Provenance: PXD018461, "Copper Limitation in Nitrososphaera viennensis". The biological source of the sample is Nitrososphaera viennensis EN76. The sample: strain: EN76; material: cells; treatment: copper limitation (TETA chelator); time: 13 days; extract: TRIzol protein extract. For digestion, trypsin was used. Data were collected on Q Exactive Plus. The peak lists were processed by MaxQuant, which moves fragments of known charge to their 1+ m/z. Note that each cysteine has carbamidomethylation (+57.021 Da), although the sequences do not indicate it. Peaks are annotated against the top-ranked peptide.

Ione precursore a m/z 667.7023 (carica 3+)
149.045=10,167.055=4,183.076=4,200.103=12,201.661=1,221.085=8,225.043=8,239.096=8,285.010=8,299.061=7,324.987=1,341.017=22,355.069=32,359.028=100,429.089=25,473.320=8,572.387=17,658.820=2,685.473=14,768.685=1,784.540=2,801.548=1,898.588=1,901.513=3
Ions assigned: 473.320: y_4, 572.387: y_5 +V, 685.473: y_6 +I, 784.540: y_7 +V, 898.588: y_8 +N, 901.513: y_17 2+, 200.103: b_2 +AQ, 658.820: b_13 2+, 183.076: b_2-NH3
Call: AQASNMKDSGLNVIVGLRK
Confidence: 90%
Chemical formula: C84H149N27O27S | Calculated mass: 2000.0837 Da | Share of listed intensity explained: 21% | Cleavages seen: 6 of 18 | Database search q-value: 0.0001 | From protein: Ketol-acid reductoisomerase (NADP(+)) (ilvC, A0A060HPS6) | Residues: 32-50 | Measured neutral mass: 2000.085 Da | Order taken from the database: A1-Q2, A3-L11, G16-K19